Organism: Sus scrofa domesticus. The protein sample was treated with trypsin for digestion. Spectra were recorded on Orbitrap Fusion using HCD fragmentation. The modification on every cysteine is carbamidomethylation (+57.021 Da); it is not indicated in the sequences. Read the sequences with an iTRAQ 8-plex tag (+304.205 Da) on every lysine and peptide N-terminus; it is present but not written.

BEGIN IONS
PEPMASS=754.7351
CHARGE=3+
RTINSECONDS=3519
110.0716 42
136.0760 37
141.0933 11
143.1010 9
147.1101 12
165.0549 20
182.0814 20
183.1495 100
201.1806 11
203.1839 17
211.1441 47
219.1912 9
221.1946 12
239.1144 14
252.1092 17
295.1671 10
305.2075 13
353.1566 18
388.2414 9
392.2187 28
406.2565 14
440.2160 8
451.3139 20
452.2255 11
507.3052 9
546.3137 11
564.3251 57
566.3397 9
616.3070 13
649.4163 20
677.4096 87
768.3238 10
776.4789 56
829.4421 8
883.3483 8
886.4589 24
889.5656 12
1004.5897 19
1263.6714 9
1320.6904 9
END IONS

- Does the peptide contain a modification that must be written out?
  None.

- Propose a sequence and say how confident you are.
  1) TTGIVLDSGDGVTHNVPIY (prob. 0.99)

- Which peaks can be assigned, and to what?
  183.1495 is internal PI-CO; 677.4096 is b4; 564.3251 is b3; 776.4789 is b5; 211.1441 is internal PI; 110.0716 is imm H; 136.0760 is imm Y; 392.2187 is y3; 886.4589 is b15^2; 182.0814 is y1; 649.4163 is a4; 1004.5897 is b7; 353.1566 is internal THN; 252.1092 is internal HN; 406.2565 is b1; 239.1144 is internal TH; 889.5656 is b6; 546.3137 is b3-H2O; 452.2255 is internal VTHN; 295.1671 is y2; 1263.6714 is b10; 1320.6904 is b11; 507.3052 is b2; 829.4421 is b14^2

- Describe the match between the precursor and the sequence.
  Expected m/z 754.7355; deviation -0.5 ppm.

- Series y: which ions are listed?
  y1, y2 and y3.

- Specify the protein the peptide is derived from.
  Actin, alpha skeletal muscle (ACTA1, P68137), residues 150 to 168; it is shared, with other genes numbering 19.